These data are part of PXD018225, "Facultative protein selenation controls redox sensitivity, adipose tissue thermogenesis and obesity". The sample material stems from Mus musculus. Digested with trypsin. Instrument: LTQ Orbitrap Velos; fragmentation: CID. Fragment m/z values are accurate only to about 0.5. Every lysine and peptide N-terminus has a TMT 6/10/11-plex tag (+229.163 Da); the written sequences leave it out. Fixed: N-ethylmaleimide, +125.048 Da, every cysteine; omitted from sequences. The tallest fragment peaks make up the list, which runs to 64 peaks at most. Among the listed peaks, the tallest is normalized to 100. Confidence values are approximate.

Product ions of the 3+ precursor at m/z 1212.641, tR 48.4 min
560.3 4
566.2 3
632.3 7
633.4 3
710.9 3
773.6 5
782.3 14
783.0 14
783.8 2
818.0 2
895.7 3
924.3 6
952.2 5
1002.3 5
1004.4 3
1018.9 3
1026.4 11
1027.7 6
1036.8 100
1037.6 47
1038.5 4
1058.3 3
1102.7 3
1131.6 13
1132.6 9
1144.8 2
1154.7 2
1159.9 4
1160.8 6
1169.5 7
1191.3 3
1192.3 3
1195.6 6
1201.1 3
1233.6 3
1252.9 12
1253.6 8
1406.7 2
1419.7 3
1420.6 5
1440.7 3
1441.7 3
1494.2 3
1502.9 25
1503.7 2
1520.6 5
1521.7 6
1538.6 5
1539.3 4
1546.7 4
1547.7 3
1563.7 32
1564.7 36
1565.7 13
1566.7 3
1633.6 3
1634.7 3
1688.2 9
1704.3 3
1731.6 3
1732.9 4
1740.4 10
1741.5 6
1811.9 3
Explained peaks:
1036.8	y16^2
1564.7	b10 iso1
1563.7	b10
782.3	b10^2
1131.6	b6
1252.9	y20^2
1132.6	b6 iso1
632.3	y5
1538.6	y23^2
1520.6	y11
952.2	b13^2
560.3	b3
1546.7	b10-NH3
1732.9	y13
1547.7	b10-NH3 iso1
1233.6	y8
633.4	y5 iso1
1419.7	y10
1144.8	y18^2
Plausible peptides:
1. TNDVKDSETDPELVITGEEKDIQESR as its M+1 isotope, leaning
Observed mass: 3634.901 Da (M+1 peak)